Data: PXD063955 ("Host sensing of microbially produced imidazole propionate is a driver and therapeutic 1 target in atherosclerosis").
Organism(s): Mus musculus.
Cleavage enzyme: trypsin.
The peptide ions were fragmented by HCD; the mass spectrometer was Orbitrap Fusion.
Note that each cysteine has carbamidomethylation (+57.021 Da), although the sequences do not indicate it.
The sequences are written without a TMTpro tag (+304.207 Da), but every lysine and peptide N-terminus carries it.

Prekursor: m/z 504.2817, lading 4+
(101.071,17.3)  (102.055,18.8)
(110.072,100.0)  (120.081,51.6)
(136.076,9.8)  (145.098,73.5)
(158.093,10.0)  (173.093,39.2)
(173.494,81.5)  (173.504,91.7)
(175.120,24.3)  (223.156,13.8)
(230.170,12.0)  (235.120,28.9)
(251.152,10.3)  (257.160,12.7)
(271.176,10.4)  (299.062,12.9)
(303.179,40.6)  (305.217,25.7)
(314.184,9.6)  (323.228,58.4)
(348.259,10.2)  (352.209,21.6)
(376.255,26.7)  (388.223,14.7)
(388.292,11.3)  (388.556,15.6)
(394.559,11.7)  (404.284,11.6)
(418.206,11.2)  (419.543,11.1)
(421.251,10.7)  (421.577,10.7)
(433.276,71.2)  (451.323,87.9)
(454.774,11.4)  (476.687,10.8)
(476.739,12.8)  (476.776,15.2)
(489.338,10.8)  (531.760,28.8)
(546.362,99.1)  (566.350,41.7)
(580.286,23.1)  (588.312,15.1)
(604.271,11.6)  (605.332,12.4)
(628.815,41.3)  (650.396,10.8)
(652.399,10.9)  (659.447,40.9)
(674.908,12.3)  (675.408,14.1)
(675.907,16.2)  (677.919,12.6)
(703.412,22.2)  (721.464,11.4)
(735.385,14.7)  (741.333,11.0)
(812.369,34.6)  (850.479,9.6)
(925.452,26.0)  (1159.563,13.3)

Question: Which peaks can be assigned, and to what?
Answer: 175.120 = y1+ | 303.179 = y3+ | 418.206 = y4+ | 604.271 = y6+ | 741.333 = y7+ | 812.369 = y8+ | 925.452 = y9+ | 531.760 = y10++ | 1159.563 = y11+ | 580.286 = y11++ | 628.815 = y12++ | 419.543 = y12+++ | 433.276 = b1+ | 546.362 = b2+ | 659.447 = b3+ | 158.093 = y1-NH3+ | 101.071 = imm(Q) | 102.055 = imm(E) | 110.072 = imm(H) | 305.217 = tag ion

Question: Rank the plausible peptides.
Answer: QLIVPPHLAHGEN[Deamidated]GAR
Probability correct: 0.99

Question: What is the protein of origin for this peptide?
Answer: Peptidyl-prolyl cis-trans isomerase FKBP10 (Fkbp10, Q61576), residues 452 to 467.

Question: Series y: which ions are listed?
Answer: y1, y3, y4, y6, y7, y8, y9, y10, y11 and y12.

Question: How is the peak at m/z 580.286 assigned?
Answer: The annotation at m/z 580.286 is y11++, which stands for the last 11 residues (PHLAHGENGAR), charge 2+.